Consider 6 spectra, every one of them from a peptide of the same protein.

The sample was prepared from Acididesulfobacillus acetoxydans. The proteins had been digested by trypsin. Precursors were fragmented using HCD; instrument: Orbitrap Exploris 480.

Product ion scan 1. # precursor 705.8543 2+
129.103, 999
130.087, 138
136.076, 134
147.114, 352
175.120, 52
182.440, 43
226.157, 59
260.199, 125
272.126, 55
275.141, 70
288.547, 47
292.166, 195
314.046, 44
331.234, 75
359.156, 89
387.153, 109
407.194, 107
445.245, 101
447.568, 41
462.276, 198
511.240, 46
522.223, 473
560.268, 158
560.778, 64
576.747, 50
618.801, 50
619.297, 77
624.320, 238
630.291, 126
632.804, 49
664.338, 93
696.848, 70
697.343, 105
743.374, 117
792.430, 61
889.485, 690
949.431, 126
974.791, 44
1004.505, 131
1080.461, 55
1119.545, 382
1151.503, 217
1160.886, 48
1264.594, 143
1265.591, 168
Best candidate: YKDDPKSDMALK
Confidence in the match: near certain, 99%
Not ruled out: none found
Ion assignments: 147.11 (y1 +K) | 260.20 (y2 +L) | 331.23 (y3 +A) | 462.28 (y4 +M) | 664.34 (y6 +SD) | 792.43 (y7 +K) | 889.49 (y8 +P) | 445.25 (y8^2+) | 1004.51 (y9 +D) | 1119.55 (y10 +D) | 560.27 (y10^2+) | 624.32 (y11^2+ +K) | 292.17 (b2 +YK) | 407.19 (b3 +D) | 522.22 (b4 +D) | 949.43 (b8) | 1080.46 (b9 +M) | 1151.50 (b10 +A) | 1264.59 (b11 +L) | 632.80 (b11^2+) | 129.10 (y1-H2O) | 130.09 (y1-NH3) | 275.14 (b2-NH3) | 696.85 (precursor-H2O^2+) | 697.34 (precursor-NH3^2+) | 226.16 (internal PK) | 359.16 (internal KDD) | 630.29 (internal PKSDMA) | 136.08 (immonium Y) | 1265.59 (b11 M+1)

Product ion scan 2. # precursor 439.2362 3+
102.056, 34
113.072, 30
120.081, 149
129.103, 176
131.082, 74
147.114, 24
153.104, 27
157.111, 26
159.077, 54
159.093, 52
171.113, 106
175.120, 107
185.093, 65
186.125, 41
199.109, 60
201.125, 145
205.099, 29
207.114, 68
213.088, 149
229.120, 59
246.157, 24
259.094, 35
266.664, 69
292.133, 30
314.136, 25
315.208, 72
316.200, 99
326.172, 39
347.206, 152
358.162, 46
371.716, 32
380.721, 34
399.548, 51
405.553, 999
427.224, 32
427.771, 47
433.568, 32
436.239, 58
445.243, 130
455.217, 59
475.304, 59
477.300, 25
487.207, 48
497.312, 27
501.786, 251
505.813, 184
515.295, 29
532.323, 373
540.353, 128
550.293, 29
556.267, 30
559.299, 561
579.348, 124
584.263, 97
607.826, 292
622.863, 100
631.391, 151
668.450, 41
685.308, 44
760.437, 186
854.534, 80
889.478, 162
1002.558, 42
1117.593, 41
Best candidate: TPDLEEVGKTAR
Confidence in the match: near certain, 99%
Not ruled out: none found
Ion assignments: 175.12 (y1 +R) | 246.16 (y2 +A) | 347.21 (y3 +T) | 475.30 (y4 +K) | 532.32 (y5 +G) | 266.66 (y5^2+) | 631.39 (y6 +V) | 316.20 (y6^2+) | 760.44 (y7 +E) | 380.72 (y7^2+) | 889.48 (y8 +E) | 445.24 (y8^2+) | 1002.56 (y9 +L) | 501.79 (y9^2+) | 1117.59 (y10 +D) | 559.30 (y10^2+) | 607.83 (y11^2+ +P) | 405.55 (y11^3+) | 199.11 (b2 +TP) | 314.14 (b3 +D) | 427.22 (b4 +L) | 556.27 (b5 +E) | 685.31 (b6 +E) | 157.11 (y1-H2O) | 515.30 (y5-NH3) | 371.72 (y7-H2O^2+) | 436.24 (y8-H2O^2+) | 550.29 (y10-H2O^2+) | 171.11 (a2) | 185.09 (internal PD-CO) | 186.13 (internal GK) | 201.13 (internal DL-CO) | 213.09 (internal PD) | 229.12 (internal DL) | 259.09 (internal EE) | 326.17 (internal PDL) | 358.16 (internal DLE) | 455.22 (internal PDLE) | 487.21 (internal DLEE) | 584.26 (internal PDLEE) | 102.06 (immonium E)

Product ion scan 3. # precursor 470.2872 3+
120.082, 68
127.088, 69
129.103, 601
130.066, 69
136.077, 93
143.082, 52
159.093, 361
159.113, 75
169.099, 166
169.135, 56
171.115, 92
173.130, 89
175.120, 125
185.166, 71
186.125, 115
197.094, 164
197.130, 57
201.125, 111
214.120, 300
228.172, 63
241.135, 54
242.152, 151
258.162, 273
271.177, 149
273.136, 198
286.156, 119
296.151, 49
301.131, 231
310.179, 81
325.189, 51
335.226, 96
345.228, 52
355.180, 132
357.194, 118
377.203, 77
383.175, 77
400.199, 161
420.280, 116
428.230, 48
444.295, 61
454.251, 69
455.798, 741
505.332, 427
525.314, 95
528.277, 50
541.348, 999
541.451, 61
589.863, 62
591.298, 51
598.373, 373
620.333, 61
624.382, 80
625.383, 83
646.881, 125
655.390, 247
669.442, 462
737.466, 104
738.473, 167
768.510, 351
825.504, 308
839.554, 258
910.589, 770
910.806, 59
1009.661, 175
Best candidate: VNWVAAVKPVGLR
Confidence in the match: near certain, 99%
Not ruled out: none found
Ion assignments: 175.12 (y1 +R) | 345.23 (y3 +GL) | 444.30 (y4 +V) | 541.35 (y5 +P) | 271.18 (y5^2+) | 669.44 (y6 +K) | 335.23 (y6^2+) | 768.51 (y7 +V) | 839.55 (y8 +A) | 420.28 (y8^2+) | 910.59 (y9 +A) | 455.80 (y9^2+) | 1009.66 (y10 +V) | 505.33 (y10^2+) | 598.37 (y11^2+ +W) | 655.39 (y12^2+ +N) | 214.12 (b2 +VN) | 400.20 (b3 +W) | 589.86 (y11-NH3^2+) | 646.88 (y12-NH3^2+) | 197.09 (b2-NH3) | 383.18 (b3-NH3) | 186.13 (a2) | 143.08 (internal AA) | 169.14 (internal PV-CO) | 171.12 (internal VA) | 197.13 (internal PV) | 228.17 (internal VK) | 242.15 (internal VAA) | 258.16 (internal WV-CO) | 273.14 (internal NW-CO) | 286.16 (internal WV) | 301.13 (internal NW) | 357.19 (internal WVA) | 428.23 (internal WVAA) | 159.09 (immonium W)

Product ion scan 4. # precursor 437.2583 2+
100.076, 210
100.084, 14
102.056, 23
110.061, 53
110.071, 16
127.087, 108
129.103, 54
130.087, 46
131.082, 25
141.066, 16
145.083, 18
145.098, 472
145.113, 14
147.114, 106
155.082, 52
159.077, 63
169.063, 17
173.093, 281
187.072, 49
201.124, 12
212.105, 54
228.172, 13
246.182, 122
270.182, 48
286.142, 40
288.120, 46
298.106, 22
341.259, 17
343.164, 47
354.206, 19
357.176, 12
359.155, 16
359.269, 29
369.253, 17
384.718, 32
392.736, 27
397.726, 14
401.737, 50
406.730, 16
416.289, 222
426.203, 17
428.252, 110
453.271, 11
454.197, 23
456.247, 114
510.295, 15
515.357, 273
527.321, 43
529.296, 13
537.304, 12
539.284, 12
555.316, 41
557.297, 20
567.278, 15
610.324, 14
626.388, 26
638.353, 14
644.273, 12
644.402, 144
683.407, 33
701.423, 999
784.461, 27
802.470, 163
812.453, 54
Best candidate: ATGEVGLVK
Confidence in the match: near certain, 99%
Not ruled out: none found
Ion assignments: 147.11 (y1 +K) | 246.18 (y2 +V) | 359.27 (y3 +L) | 416.29 (y4 +G) | 515.36 (y5 +V) | 644.40 (y6 +E) | 701.42 (y7 +G) | 802.47 (y8 +T) | 401.74 (y8^2+) | 173.09 (b2 +AT) | 359.16 (b4 +GE) | 129.10 (y1-H2O) | 130.09 (y1-NH3) | 228.17 (y2-H2O) | 341.26 (y3-H2O) | 626.39 (y6-H2O) | 683.41 (y7-H2O) | 784.46 (y8-H2O) | 392.74 (y8-H2O^2+) | 155.08 (b2-H2O) | 212.11 (b3-H2O) | 610.32 (b7-H2O) | 145.10 (a2) | 428.25 (precursor-H2O^2+) | 131.08 (internal TG-CO) | 141.07 (internal TG-H2O) | 159.08 (internal TG) | 169.06 (internal GE-H2O) | 187.07 (internal GE) | 270.18 (internal VGL) | 286.14 (internal GEV) | 288.12 (internal TGE) | 343.16 (internal GEVG) | 369.25 (internal VGLV) | 102.06 (immonium E)

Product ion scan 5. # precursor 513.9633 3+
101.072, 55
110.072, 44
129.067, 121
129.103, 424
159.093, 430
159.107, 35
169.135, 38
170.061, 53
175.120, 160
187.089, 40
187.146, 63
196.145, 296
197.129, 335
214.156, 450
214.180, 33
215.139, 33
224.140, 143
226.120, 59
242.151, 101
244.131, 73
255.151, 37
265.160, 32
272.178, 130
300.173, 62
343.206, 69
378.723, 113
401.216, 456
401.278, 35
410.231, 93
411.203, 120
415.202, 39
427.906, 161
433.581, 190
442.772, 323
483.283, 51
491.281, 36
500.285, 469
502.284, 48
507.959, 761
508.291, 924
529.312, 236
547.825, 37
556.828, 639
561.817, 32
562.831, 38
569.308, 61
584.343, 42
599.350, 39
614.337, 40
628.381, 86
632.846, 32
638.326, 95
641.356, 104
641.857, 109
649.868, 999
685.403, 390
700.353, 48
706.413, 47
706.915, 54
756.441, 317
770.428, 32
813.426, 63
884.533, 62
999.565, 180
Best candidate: QIWLDKAGVKPER
Confidence in the match: near certain, 99%
Not ruled out: none found
Ion assignments: 175.12 (y1 +R) | 401.22 (y3 +PE) | 529.31 (y4 +K) | 265.16 (y4^2+) | 628.38 (y5 +V) | 685.40 (y6 +G) | 343.21 (y6^2+) | 756.44 (y7 +A) | 378.72 (y7^2+) | 884.53 (y8 +K) | 442.77 (y8^2+) | 999.57 (y9 +D) | 500.29 (y9^2+) | 556.83 (y10^2+ +L) | 649.87 (y11^2+ +W) | 433.58 (y11^3+) | 706.41 (y12^2+ +I) | 242.15 (b2 +QI) | 491.28 (y9-H2O^2+) | 547.83 (y10-H2O^2+) | 641.36 (y11-NH3^2+) | 224.14 (b2-H2O) | 411.20 (b3-NH3) | 561.82 (b10-NH3^2+) | 101.07 (a1) | 214.16 (a2) | 507.96 (precursor-H2O^3+) | 508.29 (precursor-NH3^3+) | 129.07 (internal AG) | 244.13 (internal DK) | 272.18 (internal IW-CO) | 300.17 (internal IW) | 415.20 (internal WLD) | 159.09 (immonium W) | 641.86 (y11-NH3^2+ M+1) | 706.92 (y12^2+ M+1)

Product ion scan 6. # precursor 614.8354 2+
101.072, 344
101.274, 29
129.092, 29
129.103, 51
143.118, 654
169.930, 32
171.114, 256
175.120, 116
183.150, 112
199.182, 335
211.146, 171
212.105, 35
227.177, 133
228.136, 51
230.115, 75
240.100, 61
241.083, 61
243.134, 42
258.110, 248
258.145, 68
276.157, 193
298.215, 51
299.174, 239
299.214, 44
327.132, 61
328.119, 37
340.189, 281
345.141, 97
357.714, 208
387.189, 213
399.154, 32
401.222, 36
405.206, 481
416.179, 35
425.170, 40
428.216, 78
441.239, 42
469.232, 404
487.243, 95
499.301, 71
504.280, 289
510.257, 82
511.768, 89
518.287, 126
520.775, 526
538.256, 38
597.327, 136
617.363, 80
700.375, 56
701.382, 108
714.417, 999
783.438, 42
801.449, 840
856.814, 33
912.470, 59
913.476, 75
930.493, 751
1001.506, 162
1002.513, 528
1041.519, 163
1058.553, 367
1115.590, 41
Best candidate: AVQESPIVTER
Confidence in the match: near certain, 99%
Not ruled out: none found
Ion assignments: 175.12 (y1 +R) | 504.28 (y4 +VTE) | 617.36 (y5 +I) | 714.42 (y6 +P) | 357.71 (y6^2+) | 801.45 (y7 +S) | 930.49 (y8 +E) | 1058.55 (y9 +Q) | 171.11 (b2 +AV) | 299.17 (b3 +Q) | 428.22 (b4 +E) | 783.44 (y7-H2O) | 1041.52 (y9-NH3) | 520.78 (y9-H2O^2+) | 143.12 (a2) | 183.15 (internal PI-CO) | 211.15 (internal PI) | 228.14 (internal VQ) | 230.12 (internal QE-CO) | 240.10 (internal QE-H2O) | 258.11 (internal QE) | 327.13 (internal QES-H2O) | 345.14 (internal QES) | 101.07 (immonium Q)
Probable second peptide in the scan: IIAETSNPNLR [z=2] - 227.18 (b2) | 298.22 (b3) | 499.30 (y4) | 700.38 (y6) | 1001.51 (y9)

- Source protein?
  Alanine--tRNA ligase (alaS, A0A8S0WYL7).

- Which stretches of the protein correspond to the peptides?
  TPDLEEVGKTAR (70-81), QIWLDKAGVKPER (134-146), YKDDPKSDMALK (260-271), AVQESPIVTER (437-447), ATGEVGLVK (672-680), VNWVAAVKPVGLR (811-823).

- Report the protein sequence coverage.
  They account for 70 of the protein's 875 residues (8%).